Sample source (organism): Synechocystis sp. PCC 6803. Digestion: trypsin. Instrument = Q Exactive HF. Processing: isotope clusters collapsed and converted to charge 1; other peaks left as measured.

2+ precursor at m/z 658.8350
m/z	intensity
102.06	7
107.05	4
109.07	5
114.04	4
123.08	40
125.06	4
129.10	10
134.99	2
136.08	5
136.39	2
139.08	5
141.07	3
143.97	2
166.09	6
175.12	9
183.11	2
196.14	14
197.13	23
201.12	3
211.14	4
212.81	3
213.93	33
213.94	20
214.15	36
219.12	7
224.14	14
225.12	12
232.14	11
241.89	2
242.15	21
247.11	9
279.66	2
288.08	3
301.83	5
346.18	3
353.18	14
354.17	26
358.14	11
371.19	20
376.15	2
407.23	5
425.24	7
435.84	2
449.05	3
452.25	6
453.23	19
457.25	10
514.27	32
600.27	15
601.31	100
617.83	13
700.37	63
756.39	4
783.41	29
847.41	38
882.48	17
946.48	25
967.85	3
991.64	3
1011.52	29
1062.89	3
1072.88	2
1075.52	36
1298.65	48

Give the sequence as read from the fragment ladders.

Neutral mass 1315.655 Da (precursor m/z 658.8350, 2+).

y series | from C-terminus | start H2O + H+ (19.018):
y1 175.12: +156.10 = R
y2 232.14: +57.02 = G
y 457.25: +225.11 = a gap (could be P + Q, in either order)
y 514.27: +57.02 = G
y 601.31: +87.04 = S
y 700.37: +99.06 = V
y 847.41: +147.04 = M(+15.99)
y 946.48: +99.07 = V
y 1075.52: +129.04 = E
Subtracting the last y ion from MH+: 241.14 = a gap (could be L/I + Q, in either order)

b series read N-terminus first; origin at a proton (1.007):
b2 242.15: +241.14 = a gap (could be L/I + Q, in either order)
b3 371.19: +129.04 = E

The steps fix (241.14 Da)EVM[+15.9949]VSG(225.11 Da)GR, where a mass stands for residues that they leave open.

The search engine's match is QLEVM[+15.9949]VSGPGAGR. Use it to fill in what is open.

241.14 Da is QL, whose residues add up to 241.143.
225.11 Da is PGA, whose residues add up to 225.111.
Its calculated mass is 1315.655 Da, and the precursor gives 1315.655.

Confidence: high
Explained peaks: imm E (102.06); y1 (175.12); a2 (214.15); internal-VM[+15.9949]-CO (219.12); b2-H2O (224.14); b2-NH3 (225.12); y2 (232.14); b2 (242.15); internal-VM[+15.9949] (247.11); internal-VM[+15.9949]V (346.18); b3-H2O (353.18); b3-NH3 (354.17); internal-EVM[+15.9949]-H2O (358.14); b3 (371.19); internal-EVM[+15.9949] (376.15); b4-H2O (452.25); b4-NH3 (453.23); y5 (457.25); y6 (514.27); b5-NH3 (600.27); y7 (601.31); y8 (700.37); y9-CH4SO (783.41); y9 (847.41); y10-CH4SO (882.48); y10 (946.48); y11-CH4SO (1011.52); y11 (1075.52)